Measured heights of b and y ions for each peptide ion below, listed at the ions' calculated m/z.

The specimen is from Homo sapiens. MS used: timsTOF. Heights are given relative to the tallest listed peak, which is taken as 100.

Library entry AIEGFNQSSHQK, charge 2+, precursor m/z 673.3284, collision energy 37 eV
<peaks>
275.17 / 42% <y2>
314.17 / 19% <b3>
371.19 / 23% <b4>
412.23 / 31% <y3>
499.26 / 52% <y4>
586.29 / 36% <y5>
632.30 / 13% <b6>
714.35 / 66% <y6>
828.40 / 100% <y7>
847.39 / 24% <b8>
975.46 / 24% <y8>
1032.49 / 25% <y9>
1071.49 / 31% <b10>
1161.53 / 28% <y10>
</peaks>

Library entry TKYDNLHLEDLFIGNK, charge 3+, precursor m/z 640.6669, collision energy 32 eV
<peaks>
431.26 / 10% <y4>
436.72 / 40% <b7 2+>
508.24 / 5% <b4>
557.78 / 100% <b9 2+>
593.32 / 53% <y10 2+>
615.29 / 24% <b10 2+>
649.86 / 45% <y11 2+>
806.44 / 18% <y7>
845.93 / 29% <y14 2+>
935.48 / 12% <y8>
1048.57 / 31% <y9>
1185.63 / 12% <y10>
1489.73 / 25% <b12>
</peaks>

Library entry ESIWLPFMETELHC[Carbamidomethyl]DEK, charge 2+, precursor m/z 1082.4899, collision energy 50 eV
<peaks>
217.08 / 40% <b2>
330.17 / 90% <b3>
516.25 / 100% <b4>
629.33 / 82% <b5>
688.27 / 69% <y5>
726.38 / 60% <b6>
801.36 / 25% <y6>
930.40 / 21% <y7>
1133.53 / 57% <b9>
1160.49 / 32% <y9>
1535.65 / 53% <y12>
1648.73 / 57% <y13>
</peaks>

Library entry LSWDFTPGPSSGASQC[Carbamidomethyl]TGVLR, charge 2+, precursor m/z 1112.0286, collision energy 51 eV
<peaks>
502.23 / 81% <b4>
750.35 / 57% <b6>
904.42 / 90% <b8>
991.50 / 83% <y9>
1319.64 / 100% <y13>
</peaks>

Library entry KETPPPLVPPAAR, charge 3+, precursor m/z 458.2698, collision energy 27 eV
<peaks>
277.15 / 38% <b5 2+>
414.25 / 26% <y4>
456.25 / 49% <b4>
511.30 / 100% <y5>
553.30 / 39% <b5>
610.37 / 5% <y6>
723.45 / 22% <y7>
763.43 / 60% <b7>
820.50 / 18% <y8>
862.50 / 28% <b8>
</peaks>

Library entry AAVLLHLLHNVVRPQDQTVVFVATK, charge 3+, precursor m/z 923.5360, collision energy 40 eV
<peaks>
319.20 / 79% <y3>
418.27 / 72% <y4>
565.33 / 41% <y5>
605.38 / 61% <b6>
664.40 / 35% <y6>
718.46 / 100% <b7>
831.55 / 71% <b8>
968.60 / 33% <b9>
1003.57 / 80% <b18 2+>
1026.07 / 62% <y18 2+>
1053.10 / 70% <b19 2+>
1102.64 / 94% <b20 2+>
1151.14 / 72% <y20 2+>
1176.17 / 70% <b21 2+>
</peaks>

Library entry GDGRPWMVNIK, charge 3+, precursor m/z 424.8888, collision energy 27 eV
<peaks>
374.24 / 9% <y3>
386.18 / 70% <b4>
473.31 / 60% <y4>
550.81 / 100% <y9 2+>
604.35 / 73% <y5>
669.31 / 79% <b6>
</peaks>

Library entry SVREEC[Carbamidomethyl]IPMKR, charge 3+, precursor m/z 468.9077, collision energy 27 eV
<peaks>
301.15 / 38% <b5 2+>
343.21 / 10% <b3>
381.17 / 49% <b6 2+>
434.25 / 50% <y3>
472.25 / 48% <b4>
531.31 / 100% <y4>
601.29 / 53% <b5>
644.39 / 31% <y5>
761.32 / 67% <b6>
804.42 / 52% <y6>
874.41 / 45% <b7>
1102.50 / 33% <b9>
</peaks>

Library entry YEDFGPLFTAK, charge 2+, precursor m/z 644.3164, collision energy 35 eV
<peaks>
293.11 / 100% <b2>
408.14 / 55% <b3>
466.27 / 48% <y4>
555.21 / 32% <b4>
676.40 / 17% <y6>
733.42 / 42% <y7>
880.49 / 67% <y8>
995.52 / 45% <y9>
1124.56 / 25% <y10>
</peaks>

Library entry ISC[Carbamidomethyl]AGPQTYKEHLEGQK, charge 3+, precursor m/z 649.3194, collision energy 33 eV
<peaks>
332.19 / 40% <y3>
361.15 / 29% <b3>
432.19 / 21% <b4>
461.24 / 82% <y4>
574.32 / 28% <y5>
686.82 / 29% <b12 2+>
711.38 / 34% <y6>
729.37 / 47% <y12 2+>
757.88 / 100% <y13 2+>
793.40 / 36% <y14 2+>
840.42 / 24% <y7>
873.42 / 39% <y15 2+>
900.42 / 26% <b16 2+>
916.93 / 72% <y16 2+>
968.52 / 27% <y8>
</peaks>